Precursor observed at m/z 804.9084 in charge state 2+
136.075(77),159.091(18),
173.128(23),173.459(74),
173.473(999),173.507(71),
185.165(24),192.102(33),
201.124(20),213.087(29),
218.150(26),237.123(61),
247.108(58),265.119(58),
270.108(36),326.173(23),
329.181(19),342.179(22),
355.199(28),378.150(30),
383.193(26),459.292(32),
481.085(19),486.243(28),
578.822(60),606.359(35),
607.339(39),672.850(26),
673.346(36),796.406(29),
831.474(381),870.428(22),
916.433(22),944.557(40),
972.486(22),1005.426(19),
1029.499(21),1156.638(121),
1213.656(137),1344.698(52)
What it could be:
- YTMGPDLPQFLQAK	high
Modified residues: none | Molecular formula: C74H113N17O21S | Share of listed intensity explained: 49% | Backbone bonds with an ion: 8 of 13 | Residues the ladder does not order: Y1-T2, P5-D6, P8-Q9, L11-Q12, A13-K14
Peak labels: 136.08 (imm Y), 201.12 (y2-NH3), 213.09 (PD internal), 218.15 (y2), 237.12 (a2), 247.11 (b2-H2O), 265.12 (b2), 270.11 (GPD internal), 326.17 (PDL internal), 329.18 (y3-NH3), 378.15 (b3-H2O), 383.19 (GPDL internal), 459.29 (y4), 578.82 (y10++), 606.36 (y5), 607.34 (y11++), 672.85 (y12++), 673.35 (y12++ isotope), 831.47 (y7), 944.56 (y8), 1156.64 (y10), 1213.66 (y11), 1344.70 (y12)

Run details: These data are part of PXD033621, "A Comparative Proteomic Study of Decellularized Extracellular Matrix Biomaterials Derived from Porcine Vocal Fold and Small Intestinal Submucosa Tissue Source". Sample from Sus scrofa. Proteolytic enzyme: trypsin. The measurements were made on Orbitrap Fusion.